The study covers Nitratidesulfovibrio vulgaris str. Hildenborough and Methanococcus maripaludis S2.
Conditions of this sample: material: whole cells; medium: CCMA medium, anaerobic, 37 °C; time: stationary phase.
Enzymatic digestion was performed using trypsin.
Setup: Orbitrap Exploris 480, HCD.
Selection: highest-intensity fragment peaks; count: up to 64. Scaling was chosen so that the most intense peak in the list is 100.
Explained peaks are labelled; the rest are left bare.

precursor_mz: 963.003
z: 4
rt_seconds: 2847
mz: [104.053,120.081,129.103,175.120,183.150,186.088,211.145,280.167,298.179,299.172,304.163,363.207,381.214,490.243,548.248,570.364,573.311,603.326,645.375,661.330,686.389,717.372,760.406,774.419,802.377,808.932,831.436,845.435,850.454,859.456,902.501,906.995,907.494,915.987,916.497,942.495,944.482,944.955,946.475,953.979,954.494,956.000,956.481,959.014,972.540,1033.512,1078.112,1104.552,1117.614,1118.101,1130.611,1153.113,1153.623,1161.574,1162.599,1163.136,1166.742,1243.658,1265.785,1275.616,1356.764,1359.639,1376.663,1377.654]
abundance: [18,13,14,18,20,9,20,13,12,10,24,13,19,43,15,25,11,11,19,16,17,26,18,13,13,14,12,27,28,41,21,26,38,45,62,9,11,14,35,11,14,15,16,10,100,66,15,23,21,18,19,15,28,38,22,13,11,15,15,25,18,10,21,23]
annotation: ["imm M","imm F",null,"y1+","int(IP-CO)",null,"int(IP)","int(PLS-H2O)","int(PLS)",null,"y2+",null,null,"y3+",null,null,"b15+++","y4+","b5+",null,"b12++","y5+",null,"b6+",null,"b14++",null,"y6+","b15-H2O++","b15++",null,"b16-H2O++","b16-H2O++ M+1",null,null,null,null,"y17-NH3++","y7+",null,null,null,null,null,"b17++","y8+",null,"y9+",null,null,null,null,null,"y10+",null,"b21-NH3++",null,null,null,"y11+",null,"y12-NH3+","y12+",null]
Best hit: RLFLDEKLDAGIMNTIIPLSTMTNGASTQNLWER
Reliability: high, 99%
Alternatives: none found
Modifications: none
Chemical formula: C168H274N46O53S2
Intensity explained: 57%
Backbone bonds with an ion: 18 of 33